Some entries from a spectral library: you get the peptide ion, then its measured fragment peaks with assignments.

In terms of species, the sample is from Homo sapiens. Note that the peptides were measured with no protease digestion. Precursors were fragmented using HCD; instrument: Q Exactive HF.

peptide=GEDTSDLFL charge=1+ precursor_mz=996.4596
74.061 136 immonium T
86.097 587 immonium L/I
120.081 570 immonium F
171.077 178
187.072 635 b2
189.088 279
213.330 320
213.344 465
217.083 999
229.119 414
233.166 239
245.078 202
255.134 139
261.161 378 y2-18
279.172 552 y2
286.104 369 DTS-18 internal
286.140 138
300.157 147
302.100 851 b3
304.115 769 DTS internal
316.151 681 SDL internal
328.115 325 EDT-18 internal
346.126 135 EDT internal
353.110 212
370.162 283
383.120 162
385.137 290 b4-18
389.205 157
401.132 582
403.148 789 b4
415.185 317
417.198 123 TSDL internal
419.143 578 DTSD internal
449.169 212
454.158 165
463.221 129 SDLF internal
472.169 321 b5-18
474.220 131
484.205 175
490.180 218 b5
514.216 216
523.181 138
532.226 258
536.275 128
541.192 171
546.260 135
551.176 190
564.268 170
569.186 763
587.197 666 b6-18
589.246 176
605.209 484 b6
655.258 123
672.287 153
673.265 278
682.269 311
689.243 143
690.298 195 a7
700.282 580 b7-18
707.254 325
718.292 563 b7
752.275 152
829.339 146
847.349 123 b8-18
Confidence in the match: confident

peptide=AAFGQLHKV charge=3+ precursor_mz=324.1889
70.066 39
72.082 111 immonium V
75.056 20
84.045 39 immonium Q-17
84.082 62 immonium K-17
86.097 101 immonium L/I
87.045 15
89.060 36
99.045 21
101.061 13
101.072 72 immonium Q
102.056 14
110.072 123 immonium H
111.045 14
115.087 460 a2
118.087 23 y1
120.009 14
120.081 999 immonium F
129.103 95
133.087 24
143.082 180 b2
145.050 12
147.113 14
152.071 20
155.071 18
156.074 22
162.077 23
169.061 17
177.103 49 FG-28 internal
186.088 45 GQ internal
191.119 227 AF-28 internal
202.108 41
205.098 49 FG internal
213.234 17
218.111 14
219.114 36 AF internal
222.125 17
223.156 18 LH-28 internal
229.156 18 y2-17
246.182 107 y2
248.151 16
251.151 52 LH internal
266.162 102 HK internal
301.624 16
303.691 16
304.183 35 y5-17^2
305.861 15
306.023 42
333.157 37 FGQ internal
341.207 81 y6^2
342.999 15
365.207 26
379.210 18 QLH internal
379.246 21 LHK internal
383.241 101 y3
408.237 36
414.741 70 y7^2
436.232 69 GQLH internal
496.325 40 y4
564.327 62
582.337 13
624.384 15 y5
664.381 12 y6-17
681.406 127 y6
Confidence in the match: confident

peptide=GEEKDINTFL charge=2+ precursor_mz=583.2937
84.045 27 immonium E-18
84.082 55 immonium K-17
86.097 276 immonium L/I
87.056 28 immonium N
101.072 25
102.056 31 immonium E
103.055 14
110.072 33
120.081 999 immonium F
129.103 87
132.103 158 y1
136.076 17
141.067 41
157.134 16
159.077 72 a2
185.129 13
187.072 102 b2
198.088 25 NT-18 internal
201.124 18 DI-28 internal
203.140 31
212.769 24
212.782 13
216.099 20 NT internal
221.129 60 TF-28 internal
228.135 14 IN internal
229.120 15 DI internal
233.166 13
240.135 22 EK-18 internal
249.124 34 TF internal
258.146 12 EK internal
279.171 126 y2
316.116 15 b3
378.143 41
385.210 20
412.696 13
421.209 15
426.199 21 b4-18
435.205 43 b8-18^2
444.212 55 b4
467.737 15
472.729 18
491.228 13
494.742 32
495.235 32
503.255 17
541.231 15 b5-18
559.238 44 b5
572.307 15
600.303 12
606.252 16
644.327 15 a6
672.323 55 b6
683.339 19
701.352 14
721.284 21
769.339 17 b7-17
774.333 12
786.366 61 b7
809.477 15
849.380 17
852.376 16
869.403 78 b8-18
870.396 41 b8-17
887.414 70 b8
Confidence in the match: confident

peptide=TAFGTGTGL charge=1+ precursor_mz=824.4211
70.066 394
72.082 269
74.061 249 a1
84.045 231
84.082 393
86.097 280 immonium L/I
120.081 999 immonium F
126.055 332
129.103 526
138.056 591
145.097 171 a2
159.077 554
173.093 408 b2
189.124 428 y2
198.088 189 GTG-18 internal
204.087 447
216.099 199 GTG internal
222.125 183
229.119 235
242.114 190 TGT-18 internal
260.125 268 TGT internal
272.161 181 y3-18
275.139 155
288.136 476 FGT-18 internal
290.171 335 y3
299.136 389
302.109 438
306.146 349 FGT internal
317.146 448 GTGT internal
329.183 698 y4-18
331.163 246
345.156 195
347.193 171 y4
356.157 249
359.172 246 b4-18
363.167 220 FGTG internal
374.168 149
377.183 268 b4
412.220 158
428.193 289
430.230 563 y5-18
442.209 150
446.205 505
448.242 386 y5
450.237 199 a5
460.220 298 b5-18
469.240 446
471.221 177
473.216 206
478.230 199 b5
487.254 489 y6-18
499.231 281
503.227 150
505.264 406 y6
517.243 560 b6-18
574.261 167
590.293 167
600.280 274
616.310 333
618.290 308 b7-18
634.322 363 y7-18
652.332 298 y7
657.302 170
788.395 164
Confidence in the match: confident

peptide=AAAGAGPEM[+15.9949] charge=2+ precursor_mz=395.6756
56.050 68
60.057 135
70.066 481 immonium P
72.082 146
74.025 104
74.061 65
84.045 89 immonium E-18
84.082 668
86.097 999
102.056 107 immonium E
110.072 80
115.087 725 a2
120.045 63
120.081 329
127.087 76
129.067 80
129.103 754
132.102 267
143.082 749 b2
149.027 58
154.087 90
155.082 205
166.054 686 y1
169.098 138
199.109 57
200.104 80 AAG internal
213.088 87
214.119 98 b3
214.248 70
223.109 73
226.119 169 AGP internal
227.103 170
243.146 70 a4
271.141 87 b4
277.086 170 y2-18
278.173 65
284.125 147 GPE internal
286.152 133
328.696 78
334.843 104
340.847 118
342.694 78
346.850 77
358.530 105
374.139 102 y3-18
375.214 60
378.141 79
380.889 103
390.548 253
392.150 248 y3
393.218 150
407.216 227
441.726 60
449.172 222 y4
450.239 118
464.237 367
464.731 72
472.751 234
473.243 208
505.775 58
519.773 111
528.285 406
528.778 107
537.291 369
Confidence in the match: confident